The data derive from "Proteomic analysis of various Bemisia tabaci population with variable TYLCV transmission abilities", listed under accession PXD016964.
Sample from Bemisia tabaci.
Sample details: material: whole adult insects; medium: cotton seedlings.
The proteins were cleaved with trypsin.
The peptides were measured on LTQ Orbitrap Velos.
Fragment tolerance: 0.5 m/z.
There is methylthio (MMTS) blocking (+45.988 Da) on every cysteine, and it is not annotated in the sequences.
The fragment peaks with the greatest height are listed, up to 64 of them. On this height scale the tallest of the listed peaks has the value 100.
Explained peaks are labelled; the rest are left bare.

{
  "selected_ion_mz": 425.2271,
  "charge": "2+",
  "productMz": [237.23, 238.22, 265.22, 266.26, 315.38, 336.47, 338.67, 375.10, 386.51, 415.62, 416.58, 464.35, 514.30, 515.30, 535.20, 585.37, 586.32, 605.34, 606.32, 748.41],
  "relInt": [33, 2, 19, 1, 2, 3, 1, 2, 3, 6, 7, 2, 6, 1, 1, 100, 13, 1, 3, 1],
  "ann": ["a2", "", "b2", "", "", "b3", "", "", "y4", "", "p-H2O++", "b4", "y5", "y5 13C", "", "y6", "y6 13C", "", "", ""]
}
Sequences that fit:
  TYAQAPAK - confident
Mods: none; Chemical formula: C38H60N10O12; Mass error: +0.5 ppm; Bonds covered: 3 of 7; From protein: Cuticular protein (BEMITA_LOCUS7113, A0A9P0AD16); Location: 62-69; Organism: Bemisia tabaci; Precursor neutral mass: 848.440 Da; Residues the ladder does not order: T1-Y2, A5-K8